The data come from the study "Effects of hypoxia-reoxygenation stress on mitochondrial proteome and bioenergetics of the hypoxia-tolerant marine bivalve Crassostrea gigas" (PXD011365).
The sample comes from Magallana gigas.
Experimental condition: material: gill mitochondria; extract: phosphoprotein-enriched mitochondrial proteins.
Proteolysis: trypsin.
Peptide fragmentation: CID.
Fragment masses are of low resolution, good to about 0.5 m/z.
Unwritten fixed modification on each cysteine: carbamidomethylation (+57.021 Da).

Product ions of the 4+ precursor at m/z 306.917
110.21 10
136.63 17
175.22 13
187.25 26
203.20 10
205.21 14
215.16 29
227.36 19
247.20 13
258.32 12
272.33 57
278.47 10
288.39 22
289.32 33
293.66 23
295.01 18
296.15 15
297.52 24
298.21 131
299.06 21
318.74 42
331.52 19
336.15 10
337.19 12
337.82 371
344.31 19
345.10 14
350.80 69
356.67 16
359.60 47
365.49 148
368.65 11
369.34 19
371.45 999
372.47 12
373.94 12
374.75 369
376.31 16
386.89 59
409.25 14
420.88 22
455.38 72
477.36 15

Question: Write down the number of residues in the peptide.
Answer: 10 residues long.

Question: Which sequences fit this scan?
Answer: ITTHYTVHPR
Est. probability: 99%

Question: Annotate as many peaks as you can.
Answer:
371.45	y9^3
337.82	y8^3
365.49	y9-H2O^3
298.21	b3-H2O
455.38	y7^2
386.89	y6^2
272.33	y2
215.16	b2
187.25	a2

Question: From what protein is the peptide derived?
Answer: Electron transfer flavoprotein-ubiquinone oxidoreductase (A0A8W8LAQ8), residues 37 to 46.